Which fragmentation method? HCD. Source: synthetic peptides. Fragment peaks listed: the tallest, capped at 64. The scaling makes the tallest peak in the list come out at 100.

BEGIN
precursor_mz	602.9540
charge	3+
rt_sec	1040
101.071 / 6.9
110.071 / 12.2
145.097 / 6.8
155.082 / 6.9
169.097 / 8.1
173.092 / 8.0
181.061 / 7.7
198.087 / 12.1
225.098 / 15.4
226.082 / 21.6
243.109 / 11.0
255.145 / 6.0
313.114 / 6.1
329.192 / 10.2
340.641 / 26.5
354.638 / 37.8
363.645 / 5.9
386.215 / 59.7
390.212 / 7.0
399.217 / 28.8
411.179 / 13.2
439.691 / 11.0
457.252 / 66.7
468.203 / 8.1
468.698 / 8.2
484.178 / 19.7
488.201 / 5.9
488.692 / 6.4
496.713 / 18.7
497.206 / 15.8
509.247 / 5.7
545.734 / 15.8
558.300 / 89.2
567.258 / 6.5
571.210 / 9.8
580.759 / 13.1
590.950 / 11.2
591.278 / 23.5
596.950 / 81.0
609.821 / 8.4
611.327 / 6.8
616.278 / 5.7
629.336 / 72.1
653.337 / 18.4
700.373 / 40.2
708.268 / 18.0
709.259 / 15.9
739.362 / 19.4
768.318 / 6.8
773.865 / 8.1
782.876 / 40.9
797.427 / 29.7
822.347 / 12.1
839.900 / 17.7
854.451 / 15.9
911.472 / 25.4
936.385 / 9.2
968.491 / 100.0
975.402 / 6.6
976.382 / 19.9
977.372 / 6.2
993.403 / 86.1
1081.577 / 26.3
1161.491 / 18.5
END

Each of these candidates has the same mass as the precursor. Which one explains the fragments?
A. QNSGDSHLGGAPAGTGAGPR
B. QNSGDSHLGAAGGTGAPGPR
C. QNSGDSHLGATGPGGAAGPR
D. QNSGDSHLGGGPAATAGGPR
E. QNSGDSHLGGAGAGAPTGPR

QNSGDSHLGGGPAATAGGPR, listed as D.

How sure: near certain, 99%
Peak identities: 101.071 a1 | 110.071 H immonium | 145.097 internal AT-CO | 155.082 internal GP | 169.097 internal PA | 173.092 internal AT | 225.098 b2-H2O | 226.082 b2-NH3 | 243.109 b2 | 255.145 y2-NH3 | 313.114 b3-NH3 | 329.192 y3 | 354.638 b7-H2O++ | 363.645 b7++ | 386.215 y4 | 390.212 y9-H2O++ | 399.217 y9++ | 411.179 b8-H2O++ | 439.691 b9-H2O++ | 457.252 y5 | 468.203 b10-H2O++ | 468.698 b10-NH3++ | 484.178 b5-H2O | 496.713 b11-H2O++ | 497.206 b11-NH3++ | 545.734 b12-NH3++ | 558.300 y6 | 571.210 b6-H2O | 580.759 b13-H2O++ | 596.950 precursor-H2O+++ | 609.821 y14++ | 611.327 y7-H2O | 616.278 b14-H2O++ | 629.336 y7 | 653.337 y15++ | 700.373 y8 | 708.268 b7-H2O | 709.259 b7-NH3 | 739.362 y17++ | 773.865 y18-H2O++ | 782.876 y18++ | 797.427 y9 | 839.900 y19++ | 854.451 y10 | 911.472 y11 | 936.385 b10-NH3 | 968.491 y12 | 993.403 b11-NH3 | 1081.577 y13 | 1161.491 b13-NH3